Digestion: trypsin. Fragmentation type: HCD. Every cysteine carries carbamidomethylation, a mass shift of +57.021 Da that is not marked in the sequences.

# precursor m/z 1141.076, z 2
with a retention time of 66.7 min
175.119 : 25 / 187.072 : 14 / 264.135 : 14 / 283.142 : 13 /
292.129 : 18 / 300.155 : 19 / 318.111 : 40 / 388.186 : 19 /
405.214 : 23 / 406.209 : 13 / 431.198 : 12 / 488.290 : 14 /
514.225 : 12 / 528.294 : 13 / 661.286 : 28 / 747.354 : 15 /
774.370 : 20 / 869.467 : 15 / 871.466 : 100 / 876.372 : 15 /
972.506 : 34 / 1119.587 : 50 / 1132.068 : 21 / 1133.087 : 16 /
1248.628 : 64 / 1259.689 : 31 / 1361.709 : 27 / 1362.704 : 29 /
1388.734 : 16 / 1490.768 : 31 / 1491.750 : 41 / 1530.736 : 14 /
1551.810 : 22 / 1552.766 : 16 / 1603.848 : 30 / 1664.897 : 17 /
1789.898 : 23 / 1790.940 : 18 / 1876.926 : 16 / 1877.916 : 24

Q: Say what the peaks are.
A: 871.466 = y8, 1248.628 = y11, 1119.587 = y10, 972.506 = y9, 1490.768 = y13, 1603.848 = y14, 1362.704 = y12 M+1, 661.286 = b6-NH3, 1361.709 = y12, 175.119 = y1, 1877.916 = y17 M+1, 1789.898 = y16, 405.214 = b3, 1132.068 = p-H2O++, 774.370 = b7-NH3, 300.155 = int(GEL), 388.186 = b3-NH3, 292.129 = b2, 1876.926 = y17, 264.135 = a2, 187.072 = int(GE), 488.290 = y4, 283.142 = int(PQG)

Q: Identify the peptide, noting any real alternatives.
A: QYLSGELELEFTPQGTLAER
Assignment confidence: 0.99

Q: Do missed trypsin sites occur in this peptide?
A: The peptide contains none.

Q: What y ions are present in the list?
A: y1, y4, y8, y9, y10, y11, y12, y13, y14, y16 and y17.

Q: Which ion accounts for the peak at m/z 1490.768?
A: Peak at m/z 1490.768, assigned y13: the last 13 residues (ELEFTPQGTLAER), charge 1+.

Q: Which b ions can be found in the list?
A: b2 and b3.